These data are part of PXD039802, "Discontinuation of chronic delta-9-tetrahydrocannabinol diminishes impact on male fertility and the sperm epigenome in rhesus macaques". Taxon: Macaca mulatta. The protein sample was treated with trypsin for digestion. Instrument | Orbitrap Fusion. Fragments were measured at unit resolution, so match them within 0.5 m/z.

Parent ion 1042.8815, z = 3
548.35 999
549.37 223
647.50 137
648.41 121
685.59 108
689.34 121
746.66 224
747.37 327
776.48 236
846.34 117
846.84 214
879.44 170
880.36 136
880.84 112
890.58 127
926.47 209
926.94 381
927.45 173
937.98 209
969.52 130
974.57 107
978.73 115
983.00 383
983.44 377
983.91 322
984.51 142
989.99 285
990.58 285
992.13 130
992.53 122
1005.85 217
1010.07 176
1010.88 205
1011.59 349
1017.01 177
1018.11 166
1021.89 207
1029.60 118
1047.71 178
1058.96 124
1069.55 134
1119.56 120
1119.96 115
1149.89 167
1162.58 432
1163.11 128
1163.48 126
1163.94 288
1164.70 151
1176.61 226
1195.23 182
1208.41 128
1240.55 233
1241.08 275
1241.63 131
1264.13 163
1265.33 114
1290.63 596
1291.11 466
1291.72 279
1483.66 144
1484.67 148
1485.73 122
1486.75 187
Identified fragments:
- 548.35: y2
- 549.37: y2 iso1
- 647.50: y3
- 689.34: b6++
- 747.37: b7++
- 776.48: y4
- 846.34: b9++
- 879.44: b2-H2O
- 926.94: b10++
- 983.00: b11++
- 990.58: y6 or y15++
- 1029.60: y7-H2O
- 1047.71: y7
- 1119.56: b14++ or a4
- 1162.58: y8
- 1240.55: b16++
- 1290.63: b17++
Likeliest peptide: (+304.21)-K(+304.21)C(+57.02)SYTEDAQC(+57.02)IDGTIEVPK(+304.21) (0.99)
Mods: a TMTpro tag on the N-terminus, a TMTpro tag on K1, carbamidomethylation on C2, carbamidomethylation on C10 and a TMTpro tag on K19 | Precursor error: +1.0 ppm | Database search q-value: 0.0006